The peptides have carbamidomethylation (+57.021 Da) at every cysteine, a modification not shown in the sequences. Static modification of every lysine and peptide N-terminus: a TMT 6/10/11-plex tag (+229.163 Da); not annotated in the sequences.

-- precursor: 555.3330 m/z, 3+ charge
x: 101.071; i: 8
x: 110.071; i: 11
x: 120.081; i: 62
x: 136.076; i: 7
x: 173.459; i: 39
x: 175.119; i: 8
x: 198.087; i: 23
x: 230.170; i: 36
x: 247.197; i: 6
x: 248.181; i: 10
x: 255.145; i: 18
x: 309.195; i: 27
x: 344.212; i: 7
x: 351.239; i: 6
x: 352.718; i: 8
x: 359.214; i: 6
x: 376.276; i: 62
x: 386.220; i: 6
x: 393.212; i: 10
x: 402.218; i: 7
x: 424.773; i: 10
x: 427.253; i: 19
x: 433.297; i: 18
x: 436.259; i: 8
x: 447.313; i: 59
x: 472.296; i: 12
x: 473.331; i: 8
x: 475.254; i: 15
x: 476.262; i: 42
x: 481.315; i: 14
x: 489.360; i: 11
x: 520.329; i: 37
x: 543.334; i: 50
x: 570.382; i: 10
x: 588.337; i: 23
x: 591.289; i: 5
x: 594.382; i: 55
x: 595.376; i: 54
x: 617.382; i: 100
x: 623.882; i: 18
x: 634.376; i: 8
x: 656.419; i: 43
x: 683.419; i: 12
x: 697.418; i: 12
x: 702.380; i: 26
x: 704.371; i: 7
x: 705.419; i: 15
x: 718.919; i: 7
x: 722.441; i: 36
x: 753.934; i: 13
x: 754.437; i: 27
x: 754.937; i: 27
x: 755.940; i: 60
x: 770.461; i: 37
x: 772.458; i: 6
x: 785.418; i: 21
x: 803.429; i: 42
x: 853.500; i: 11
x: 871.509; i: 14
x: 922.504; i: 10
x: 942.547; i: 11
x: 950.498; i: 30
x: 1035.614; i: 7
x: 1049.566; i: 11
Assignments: 376.276 = y1 +K, 447.313 = y2 +A, 594.382 = y3 +F, 722.441 = y4 +Q, 359.214 = b1 +E, 472.296 = b2 +L, 543.334 = b3 +A, 656.419 = b4 +L, 770.461 = b5 +N, 871.509 = b6 +T, 942.547 = b7 +A, 705.419 = y4-NH3, 588.337 = y9-NH3++, 853.500 = b6-H2O, 101.071 = imm. Q, 120.081 = imm. F, 230.170 = intact tag
Shortlist:
1) ELALNTAQFAK, 99%
Cleavages seen: 10 of 10
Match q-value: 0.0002
Source protein: Sorting nexin-1 (SNX1, Q13596)
Order not shown by the fragments: none

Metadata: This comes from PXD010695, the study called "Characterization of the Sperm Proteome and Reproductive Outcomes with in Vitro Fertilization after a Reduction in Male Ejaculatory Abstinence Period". Derived from Homo sapiens. Recorded for this sample: material: sperm from semen; clinical group: normal. Protease used: trypsin. Fragmentation was carried out by HCD, with Orbitrap Fusion as the instrument.